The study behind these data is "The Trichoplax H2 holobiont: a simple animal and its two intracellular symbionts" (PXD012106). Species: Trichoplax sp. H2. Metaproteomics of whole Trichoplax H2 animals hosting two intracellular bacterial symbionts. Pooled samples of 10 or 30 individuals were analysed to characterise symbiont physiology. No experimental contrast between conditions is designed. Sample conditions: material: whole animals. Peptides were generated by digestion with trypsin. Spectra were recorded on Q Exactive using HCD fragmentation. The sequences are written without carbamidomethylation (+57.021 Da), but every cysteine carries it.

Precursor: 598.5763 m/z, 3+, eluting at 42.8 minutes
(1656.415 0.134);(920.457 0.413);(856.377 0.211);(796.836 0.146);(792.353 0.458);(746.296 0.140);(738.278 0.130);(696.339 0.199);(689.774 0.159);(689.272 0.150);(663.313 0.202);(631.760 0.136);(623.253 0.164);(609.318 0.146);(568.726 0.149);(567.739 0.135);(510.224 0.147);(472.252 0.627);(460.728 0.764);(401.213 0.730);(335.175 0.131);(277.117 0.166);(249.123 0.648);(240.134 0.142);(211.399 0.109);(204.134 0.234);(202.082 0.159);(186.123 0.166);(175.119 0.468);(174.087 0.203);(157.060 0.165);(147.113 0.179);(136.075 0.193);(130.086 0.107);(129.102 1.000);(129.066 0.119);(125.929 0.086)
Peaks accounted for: 175.12 y1 +R, 401.21 y3 +PE, 472.25 y4 +A, 609.32 y5 +H, 696.34 y6 +S, 856.38 y7 +C, 510.22 y8++ +Y, 567.74 y9++ +D, 631.76 y10++ +Q, 689.27 y11++ +D, 746.30 y12++ +N, 796.84 y13++ +T, 202.08 b2 +NS, 623.25 y10-NH3++, 174.09 a2, 136.08 imm(Y), 689.77 y11++ isotope
ID: NSTNDQDYCSHAPER
Match confidence: confident, 99%
PTMs: only the fixed ones | Backbone bonds with an ion: 12 of 14 | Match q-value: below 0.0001